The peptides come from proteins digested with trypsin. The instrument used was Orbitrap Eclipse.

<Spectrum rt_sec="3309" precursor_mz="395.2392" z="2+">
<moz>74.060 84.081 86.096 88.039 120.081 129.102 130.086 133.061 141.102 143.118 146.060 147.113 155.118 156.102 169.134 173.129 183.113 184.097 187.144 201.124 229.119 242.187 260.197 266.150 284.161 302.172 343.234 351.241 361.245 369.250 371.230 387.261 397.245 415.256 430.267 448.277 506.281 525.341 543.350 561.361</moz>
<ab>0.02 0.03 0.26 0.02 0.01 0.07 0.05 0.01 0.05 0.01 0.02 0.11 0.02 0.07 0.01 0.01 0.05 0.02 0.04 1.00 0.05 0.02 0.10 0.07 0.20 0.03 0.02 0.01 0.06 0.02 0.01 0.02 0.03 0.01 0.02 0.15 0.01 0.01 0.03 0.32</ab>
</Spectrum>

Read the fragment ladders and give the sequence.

The precursor's neutral mass is 788.464 Da, given m/z 395.2392 and charge 2+.

The y series is read from the C-terminus and starts from water plus a proton (19.018):
y1 147.113: +128.095 = K
y2 260.197: +113.084 = L/I
y3 361.245: +101.048 = T
y4 448.277: +87.032 = S
y5 561.361: +113.084 = L/I
Going from the last y ion to the whole peptide (MH+): 228.11 = a gap that may be D + L/I, or E + V, or M + P (this step gives no order)

Putting the steps together: [228.11]LSTLK. This is not a full sequence. Any L could be I.

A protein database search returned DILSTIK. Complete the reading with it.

Gap 228.11 -> DI (228.111)
Whole peptide: calculated 788.464 Da, measured 788.464.

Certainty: secure, 98%
Fragment ions:
- 74.06: imm. T
- 84.08: imm. K-17
- 86.10: imm. L/I
- 88.04: a(1)
- 129.10: y(1)-18
- 130.09: y(1)-17
- 147.11: y(1)
- 201.12: a(2)
- 229.12: b(2)
- 242.19: y(2)-18
- 260.20: y(2)
- 284.16: int LST-18
- 302.17: int LST
- 343.23: y(3)-18
- 361.25: y(3)
- 415.26: int ILST
- 430.27: y(4)-18
- 448.28: y(4)
- 543.35: y(5)-18
- 561.36: y(5)